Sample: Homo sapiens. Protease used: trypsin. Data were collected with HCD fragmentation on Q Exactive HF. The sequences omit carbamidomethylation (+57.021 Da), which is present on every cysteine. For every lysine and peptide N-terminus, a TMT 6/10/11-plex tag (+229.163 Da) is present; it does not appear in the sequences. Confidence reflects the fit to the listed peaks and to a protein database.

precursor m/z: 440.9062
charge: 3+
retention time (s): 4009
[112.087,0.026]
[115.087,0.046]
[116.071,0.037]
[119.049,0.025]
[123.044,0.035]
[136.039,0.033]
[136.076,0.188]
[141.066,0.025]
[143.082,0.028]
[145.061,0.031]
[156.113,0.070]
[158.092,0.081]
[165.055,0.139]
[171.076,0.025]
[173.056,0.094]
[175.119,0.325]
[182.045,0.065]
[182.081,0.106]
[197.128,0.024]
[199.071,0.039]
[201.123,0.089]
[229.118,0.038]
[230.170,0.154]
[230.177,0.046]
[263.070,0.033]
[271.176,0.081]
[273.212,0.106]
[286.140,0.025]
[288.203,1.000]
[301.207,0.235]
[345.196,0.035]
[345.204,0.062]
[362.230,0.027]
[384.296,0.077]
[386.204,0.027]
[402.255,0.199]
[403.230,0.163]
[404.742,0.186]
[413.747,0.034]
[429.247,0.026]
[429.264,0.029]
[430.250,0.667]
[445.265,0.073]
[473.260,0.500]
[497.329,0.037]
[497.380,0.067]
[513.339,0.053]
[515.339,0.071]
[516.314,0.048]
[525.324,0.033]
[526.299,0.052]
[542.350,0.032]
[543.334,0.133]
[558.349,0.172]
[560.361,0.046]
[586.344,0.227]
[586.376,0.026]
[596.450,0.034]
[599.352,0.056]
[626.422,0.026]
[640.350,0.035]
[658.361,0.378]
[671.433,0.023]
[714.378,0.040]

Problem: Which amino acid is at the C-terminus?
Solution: Arginine (R)

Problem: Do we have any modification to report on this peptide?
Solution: Yes, the following: oxidation on M5.

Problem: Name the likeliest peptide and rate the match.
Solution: AEIDM(+15.99)LDIR
Certainty: 99%

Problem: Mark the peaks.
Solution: y1 (175.119), y2 (288.203), y3 (403.230), y4 (516.314), b1 (301.207), b2 (430.250), b3 (543.334), b4 (658.361), y1-NH3 (158.092), y2-NH3 (271.176), y3-NH3 (386.204), y5-CH4SO (599.352), y6-CH4SO (714.378), b3-H2O (525.324), b4-H2O (640.350), a1 (273.212), a2 (402.255), a3 (515.339), ID-CO internal (201.123), ID internal (229.118), DM(+15.99) internal (263.070), imm R-NH3 (112.087), cleaved tag (230.170)

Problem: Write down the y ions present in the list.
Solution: y1, y2, y3 and y4.

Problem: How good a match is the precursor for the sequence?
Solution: We calculate m/z 440.9059, so the error is +0.7 ppm.